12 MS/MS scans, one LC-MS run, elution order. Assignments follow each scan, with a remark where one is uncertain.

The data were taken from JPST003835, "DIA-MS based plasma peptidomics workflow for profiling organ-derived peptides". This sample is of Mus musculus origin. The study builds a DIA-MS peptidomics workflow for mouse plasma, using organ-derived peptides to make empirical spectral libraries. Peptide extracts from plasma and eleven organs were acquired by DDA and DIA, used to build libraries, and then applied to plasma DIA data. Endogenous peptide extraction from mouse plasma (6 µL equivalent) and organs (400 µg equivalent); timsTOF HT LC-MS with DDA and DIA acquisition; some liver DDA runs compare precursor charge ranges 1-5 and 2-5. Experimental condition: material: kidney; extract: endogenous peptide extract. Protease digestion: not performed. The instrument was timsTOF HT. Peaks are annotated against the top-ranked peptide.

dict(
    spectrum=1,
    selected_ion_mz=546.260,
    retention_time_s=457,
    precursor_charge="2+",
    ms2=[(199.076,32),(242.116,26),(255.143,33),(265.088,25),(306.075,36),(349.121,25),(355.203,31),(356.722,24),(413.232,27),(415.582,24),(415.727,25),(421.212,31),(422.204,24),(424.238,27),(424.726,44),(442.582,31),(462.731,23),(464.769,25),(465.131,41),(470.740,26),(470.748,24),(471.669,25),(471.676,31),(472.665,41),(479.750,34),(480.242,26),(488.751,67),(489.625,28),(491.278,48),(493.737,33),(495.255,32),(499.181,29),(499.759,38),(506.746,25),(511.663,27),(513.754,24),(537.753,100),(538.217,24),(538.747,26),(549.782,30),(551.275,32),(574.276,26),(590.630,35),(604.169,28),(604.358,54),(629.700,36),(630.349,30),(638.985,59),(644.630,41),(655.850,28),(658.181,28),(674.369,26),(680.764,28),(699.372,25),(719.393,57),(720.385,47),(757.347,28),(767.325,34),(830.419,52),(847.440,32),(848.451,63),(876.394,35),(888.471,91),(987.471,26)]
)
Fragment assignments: y8-H2O²⁺ = 479.75 | y8-NH3²⁺ = 480.24 | y8²⁺ = 488.75 | y4 = 491.28 | precursor-NH3²⁺ = 537.75 | y5 = 604.36 | y6 = 719.39 | b6 = 757.35 | y7-NH3 = 830.42 | y7 = 847.44
Proposed sequence: DEQDIRKMG
How sure: 0.99

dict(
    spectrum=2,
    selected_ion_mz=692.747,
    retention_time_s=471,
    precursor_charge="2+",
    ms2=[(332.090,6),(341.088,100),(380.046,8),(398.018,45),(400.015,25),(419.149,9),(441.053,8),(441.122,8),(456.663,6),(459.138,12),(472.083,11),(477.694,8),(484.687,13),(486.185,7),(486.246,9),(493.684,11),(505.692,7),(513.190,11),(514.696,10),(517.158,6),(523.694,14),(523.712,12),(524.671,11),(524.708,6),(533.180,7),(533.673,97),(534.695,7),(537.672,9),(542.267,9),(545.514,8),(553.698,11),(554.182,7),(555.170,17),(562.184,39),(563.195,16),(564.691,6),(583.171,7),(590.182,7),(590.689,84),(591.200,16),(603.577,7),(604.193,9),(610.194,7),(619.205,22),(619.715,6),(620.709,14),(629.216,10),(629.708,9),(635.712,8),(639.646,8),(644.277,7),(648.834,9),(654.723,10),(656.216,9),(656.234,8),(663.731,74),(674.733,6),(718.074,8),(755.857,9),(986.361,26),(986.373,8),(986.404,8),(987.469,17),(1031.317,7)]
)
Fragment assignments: no ion series assigned
Proposed sequence: no reliable match

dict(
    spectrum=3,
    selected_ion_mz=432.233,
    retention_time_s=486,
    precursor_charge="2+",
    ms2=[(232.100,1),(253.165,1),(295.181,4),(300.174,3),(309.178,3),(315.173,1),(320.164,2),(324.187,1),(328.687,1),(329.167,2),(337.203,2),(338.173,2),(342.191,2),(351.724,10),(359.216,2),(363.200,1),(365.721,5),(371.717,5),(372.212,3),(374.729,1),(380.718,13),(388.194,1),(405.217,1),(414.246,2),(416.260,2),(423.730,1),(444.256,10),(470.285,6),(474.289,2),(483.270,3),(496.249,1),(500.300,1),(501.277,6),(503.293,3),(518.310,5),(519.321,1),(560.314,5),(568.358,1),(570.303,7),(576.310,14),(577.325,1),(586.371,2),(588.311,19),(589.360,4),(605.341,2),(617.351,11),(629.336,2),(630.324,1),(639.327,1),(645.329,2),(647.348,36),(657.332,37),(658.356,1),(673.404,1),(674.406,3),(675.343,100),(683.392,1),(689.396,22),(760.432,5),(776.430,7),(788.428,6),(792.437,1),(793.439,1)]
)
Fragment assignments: b7-H2O²⁺ = 329.17 | b7²⁺ = 338.17 | internal-RSGS = 388.19 | internal-IRSG = 414.25 | a4 = 416.26 | b4 = 444.26 | a6 = 560.31 | b6-H2O = 570.30 | y6 = 576.31 | b6 = 588.31 | a7 = 647.35 | b7-H2O = 657.33 | b7 = 675.34 | y7 = 689.40 | a8 = 760.43 | y8 = 776.43 | b8 = 788.43
Proposed sequence: SSIRSGSLG
How sure: 0.98

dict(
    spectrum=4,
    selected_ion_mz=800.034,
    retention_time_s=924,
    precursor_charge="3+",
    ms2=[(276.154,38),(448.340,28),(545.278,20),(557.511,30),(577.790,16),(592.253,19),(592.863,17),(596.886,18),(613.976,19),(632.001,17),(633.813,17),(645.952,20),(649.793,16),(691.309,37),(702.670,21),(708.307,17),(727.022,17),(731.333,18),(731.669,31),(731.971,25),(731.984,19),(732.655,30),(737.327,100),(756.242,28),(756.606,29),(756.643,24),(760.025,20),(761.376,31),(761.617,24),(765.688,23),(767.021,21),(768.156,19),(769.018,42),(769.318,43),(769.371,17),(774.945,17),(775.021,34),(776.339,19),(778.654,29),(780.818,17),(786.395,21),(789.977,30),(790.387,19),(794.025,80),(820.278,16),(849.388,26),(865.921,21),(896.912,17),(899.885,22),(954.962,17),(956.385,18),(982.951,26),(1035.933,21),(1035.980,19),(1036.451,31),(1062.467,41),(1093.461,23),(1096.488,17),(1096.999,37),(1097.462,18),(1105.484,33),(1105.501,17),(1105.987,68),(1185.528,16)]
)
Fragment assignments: y3 = 276.15 | precursor-H2O³⁺ = 794.03 | b17²⁺ = 896.91 | b19²⁺ = 982.95 | y22²⁺ = 1093.46 | b22-H2O²⁺ = 1096.49 | b22-H2O²⁺ 13C = 1097.00 | b22²⁺ = 1105.48 | b22²⁺ 13C = 1105.99
Proposed sequence: VLDPKEKMPDDGASGDHGDSASLG
How sure: 0.45
Also possible: another sequence or form (0.55)

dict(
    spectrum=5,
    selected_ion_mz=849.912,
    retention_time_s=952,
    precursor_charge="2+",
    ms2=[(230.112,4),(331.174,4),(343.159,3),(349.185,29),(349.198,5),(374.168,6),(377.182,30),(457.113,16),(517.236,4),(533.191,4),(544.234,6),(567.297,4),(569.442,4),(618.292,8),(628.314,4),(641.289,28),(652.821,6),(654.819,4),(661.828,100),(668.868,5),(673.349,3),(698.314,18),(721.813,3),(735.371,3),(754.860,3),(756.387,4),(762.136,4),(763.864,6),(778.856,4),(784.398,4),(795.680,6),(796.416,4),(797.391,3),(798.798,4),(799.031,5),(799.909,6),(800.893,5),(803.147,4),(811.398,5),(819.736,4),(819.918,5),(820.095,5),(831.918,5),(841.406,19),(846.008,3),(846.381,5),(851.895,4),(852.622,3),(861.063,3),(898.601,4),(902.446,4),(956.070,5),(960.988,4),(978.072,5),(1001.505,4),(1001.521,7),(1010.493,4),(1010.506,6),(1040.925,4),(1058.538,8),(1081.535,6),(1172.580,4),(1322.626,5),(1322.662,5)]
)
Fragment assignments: y5 = 641.29 | y6 = 698.31 | y7 = 797.39 | precursor-NH3²⁺ = 841.41 | b8 = 902.45 | b9 = 1001.51 | y9 = 1010.51 | b10 = 1058.54
Proposed sequence: VETEVMRGVGDHLEE-[Amidated]
How sure: 0.30
Also possible: SSIGYHGSIVGAYAGYP (0.10); another sequence or form (0.60)
More than one peptide fits the precursor and some of the fragments.

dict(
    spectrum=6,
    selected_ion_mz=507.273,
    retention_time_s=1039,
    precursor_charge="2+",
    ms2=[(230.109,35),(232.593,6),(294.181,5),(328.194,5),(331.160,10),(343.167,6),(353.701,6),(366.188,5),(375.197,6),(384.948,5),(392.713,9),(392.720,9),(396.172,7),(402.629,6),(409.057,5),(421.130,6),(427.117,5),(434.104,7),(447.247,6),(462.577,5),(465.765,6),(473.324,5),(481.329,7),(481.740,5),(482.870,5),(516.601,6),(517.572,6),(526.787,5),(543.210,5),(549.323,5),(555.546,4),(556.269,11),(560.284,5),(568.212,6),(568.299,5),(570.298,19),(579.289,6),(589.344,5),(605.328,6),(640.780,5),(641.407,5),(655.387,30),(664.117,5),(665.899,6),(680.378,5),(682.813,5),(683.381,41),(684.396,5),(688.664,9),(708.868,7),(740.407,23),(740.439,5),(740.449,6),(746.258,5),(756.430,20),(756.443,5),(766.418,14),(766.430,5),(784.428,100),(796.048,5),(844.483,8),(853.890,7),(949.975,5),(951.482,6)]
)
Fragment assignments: y3 = 331.16 | b7²⁺ = 392.72 | b5 = 570.30 | a6 = 655.39 | b6 = 683.38 | a7 = 756.43 | b7-H2O = 766.42 | b7 = 784.43
Proposed sequence: DARLNITPN
How sure: 0.85
Also possible: another sequence or form (0.15)

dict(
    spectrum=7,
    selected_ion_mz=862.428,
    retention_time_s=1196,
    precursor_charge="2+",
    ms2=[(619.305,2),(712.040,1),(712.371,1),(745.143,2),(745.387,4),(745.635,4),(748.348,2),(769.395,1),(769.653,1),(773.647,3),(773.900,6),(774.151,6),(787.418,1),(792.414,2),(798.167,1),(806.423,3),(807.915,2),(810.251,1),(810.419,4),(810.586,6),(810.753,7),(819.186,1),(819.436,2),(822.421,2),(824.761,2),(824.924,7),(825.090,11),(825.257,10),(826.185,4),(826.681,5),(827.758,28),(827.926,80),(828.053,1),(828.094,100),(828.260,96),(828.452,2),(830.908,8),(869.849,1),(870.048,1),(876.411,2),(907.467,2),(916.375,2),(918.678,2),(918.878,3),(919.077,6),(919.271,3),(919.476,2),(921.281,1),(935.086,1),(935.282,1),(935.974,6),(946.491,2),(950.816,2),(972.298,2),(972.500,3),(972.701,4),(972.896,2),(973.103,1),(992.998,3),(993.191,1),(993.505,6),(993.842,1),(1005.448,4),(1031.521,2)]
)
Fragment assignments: no ion series assigned
Proposed sequence: none found

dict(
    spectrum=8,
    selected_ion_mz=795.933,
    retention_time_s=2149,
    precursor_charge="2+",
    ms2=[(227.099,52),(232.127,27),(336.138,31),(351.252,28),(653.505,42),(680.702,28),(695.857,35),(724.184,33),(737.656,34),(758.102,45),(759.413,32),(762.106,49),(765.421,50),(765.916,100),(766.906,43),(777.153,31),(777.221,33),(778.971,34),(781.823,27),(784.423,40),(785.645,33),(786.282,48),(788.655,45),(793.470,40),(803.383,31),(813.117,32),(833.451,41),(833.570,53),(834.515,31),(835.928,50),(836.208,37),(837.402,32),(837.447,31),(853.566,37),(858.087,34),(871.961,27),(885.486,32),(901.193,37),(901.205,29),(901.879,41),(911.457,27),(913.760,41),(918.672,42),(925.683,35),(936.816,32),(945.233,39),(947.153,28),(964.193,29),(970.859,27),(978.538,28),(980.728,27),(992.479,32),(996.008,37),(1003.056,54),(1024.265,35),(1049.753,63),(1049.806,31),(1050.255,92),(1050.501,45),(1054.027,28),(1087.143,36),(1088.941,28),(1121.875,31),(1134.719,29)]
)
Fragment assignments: no ion series assigned
Proposed sequence: unknown

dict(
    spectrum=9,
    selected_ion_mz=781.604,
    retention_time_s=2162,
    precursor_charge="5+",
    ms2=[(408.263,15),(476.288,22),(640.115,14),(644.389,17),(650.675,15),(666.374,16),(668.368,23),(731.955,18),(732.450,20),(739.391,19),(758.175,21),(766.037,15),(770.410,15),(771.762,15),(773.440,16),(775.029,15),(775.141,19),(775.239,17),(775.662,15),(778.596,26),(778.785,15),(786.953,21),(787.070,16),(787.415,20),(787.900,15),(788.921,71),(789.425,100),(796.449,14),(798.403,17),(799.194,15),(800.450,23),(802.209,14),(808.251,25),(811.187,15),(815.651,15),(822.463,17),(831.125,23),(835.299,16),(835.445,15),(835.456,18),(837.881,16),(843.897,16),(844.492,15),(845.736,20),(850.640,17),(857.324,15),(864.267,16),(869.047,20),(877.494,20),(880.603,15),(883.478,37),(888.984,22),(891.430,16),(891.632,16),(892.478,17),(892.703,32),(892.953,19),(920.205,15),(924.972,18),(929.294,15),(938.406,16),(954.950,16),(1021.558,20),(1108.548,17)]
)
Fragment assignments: no ion series assigned
Proposed sequence: unassigned

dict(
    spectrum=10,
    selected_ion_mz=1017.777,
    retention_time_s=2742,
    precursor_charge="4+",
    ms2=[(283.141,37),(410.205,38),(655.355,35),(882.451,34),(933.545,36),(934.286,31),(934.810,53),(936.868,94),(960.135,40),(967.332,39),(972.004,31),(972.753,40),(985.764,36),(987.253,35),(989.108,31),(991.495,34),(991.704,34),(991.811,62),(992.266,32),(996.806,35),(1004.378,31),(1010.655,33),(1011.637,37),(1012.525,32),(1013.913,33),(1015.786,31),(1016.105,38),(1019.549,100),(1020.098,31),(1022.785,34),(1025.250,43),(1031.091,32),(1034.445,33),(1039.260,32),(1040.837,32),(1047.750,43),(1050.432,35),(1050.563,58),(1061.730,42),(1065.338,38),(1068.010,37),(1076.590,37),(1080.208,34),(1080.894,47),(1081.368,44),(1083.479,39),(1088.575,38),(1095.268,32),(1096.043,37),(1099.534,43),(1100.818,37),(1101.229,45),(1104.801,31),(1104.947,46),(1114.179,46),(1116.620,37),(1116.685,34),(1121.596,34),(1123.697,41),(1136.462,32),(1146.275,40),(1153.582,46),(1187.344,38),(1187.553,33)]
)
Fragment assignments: no ion series assigned
Proposed sequence: unidentified

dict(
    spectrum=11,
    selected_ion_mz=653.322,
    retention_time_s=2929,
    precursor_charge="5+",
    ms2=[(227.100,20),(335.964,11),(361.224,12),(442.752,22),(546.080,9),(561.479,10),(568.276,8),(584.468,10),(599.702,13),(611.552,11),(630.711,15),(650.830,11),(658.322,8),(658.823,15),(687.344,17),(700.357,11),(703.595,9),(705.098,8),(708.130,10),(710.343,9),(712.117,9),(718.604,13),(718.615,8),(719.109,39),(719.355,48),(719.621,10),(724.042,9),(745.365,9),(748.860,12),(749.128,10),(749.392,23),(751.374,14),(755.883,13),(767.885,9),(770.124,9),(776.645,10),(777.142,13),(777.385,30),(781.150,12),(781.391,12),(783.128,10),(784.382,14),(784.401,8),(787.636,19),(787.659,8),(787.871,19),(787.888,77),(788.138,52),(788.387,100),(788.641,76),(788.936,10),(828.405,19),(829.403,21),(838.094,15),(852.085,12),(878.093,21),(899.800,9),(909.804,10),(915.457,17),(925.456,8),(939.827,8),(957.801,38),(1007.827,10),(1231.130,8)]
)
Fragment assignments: no ion series assigned
Proposed sequence: none found

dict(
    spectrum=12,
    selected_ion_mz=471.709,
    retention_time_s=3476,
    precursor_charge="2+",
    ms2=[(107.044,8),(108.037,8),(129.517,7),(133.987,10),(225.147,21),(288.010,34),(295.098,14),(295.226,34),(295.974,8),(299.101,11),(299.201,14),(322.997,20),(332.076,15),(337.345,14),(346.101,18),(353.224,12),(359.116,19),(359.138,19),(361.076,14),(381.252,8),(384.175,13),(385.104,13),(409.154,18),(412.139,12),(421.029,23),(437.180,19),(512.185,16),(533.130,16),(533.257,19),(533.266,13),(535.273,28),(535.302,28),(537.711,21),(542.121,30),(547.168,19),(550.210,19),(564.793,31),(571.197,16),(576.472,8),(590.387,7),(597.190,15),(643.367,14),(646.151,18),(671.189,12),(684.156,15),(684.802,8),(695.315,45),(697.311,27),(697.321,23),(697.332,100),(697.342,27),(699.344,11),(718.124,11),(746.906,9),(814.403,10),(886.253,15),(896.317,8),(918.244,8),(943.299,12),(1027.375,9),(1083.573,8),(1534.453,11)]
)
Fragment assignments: b8 = 697.31
Proposed sequence: PPGSCGPTGGGG-[Amidated]
How sure: 0.35
Also possible: another sequence or form (0.65)